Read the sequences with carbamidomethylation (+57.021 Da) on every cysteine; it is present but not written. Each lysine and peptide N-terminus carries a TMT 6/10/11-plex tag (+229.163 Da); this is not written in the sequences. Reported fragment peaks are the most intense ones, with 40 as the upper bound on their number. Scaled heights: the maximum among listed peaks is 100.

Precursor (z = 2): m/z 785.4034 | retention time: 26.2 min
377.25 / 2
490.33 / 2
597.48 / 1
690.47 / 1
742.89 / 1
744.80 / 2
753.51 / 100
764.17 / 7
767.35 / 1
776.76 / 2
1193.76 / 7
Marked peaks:
- 490.33: y_2 +NK
- 690.47: y_4 +AE
- 1193.76: y_8
- 377.25: b_1 +M[Oxidation]
Peptide call: M[Oxidation]PYNEAENK
Conf.: 0.90
Other candidates: none close
Formula: C62[13C]8H110N14[15N]2O22S; Bonds covered: 3 of 8; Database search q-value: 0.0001; From protein: tRNA dimethylallyltransferase (TRIT1, Q9H3H1); Protein positions: 383-391; Order taken from the database: P2-E5, A6-E7, N8-K9

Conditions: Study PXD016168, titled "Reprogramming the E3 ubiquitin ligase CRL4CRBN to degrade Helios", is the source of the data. The analysed material came from Homo sapiens. Recorded for this sample: run type: fraction series; strain: Jurkat; material: cells; health: T-cell acute lymphoblastic leukemia cell line; time: 4 hours; tmt channels: vehicle (DMSO) x3, ALV1 1 µM, ALV2 1 µM; fraction: 21. Digest: trypsin. How were the spectra acquired? On Orbitrap Fusion Lumos, using CID. Fragments were measured at unit resolution, so match them within 0.5 m/z.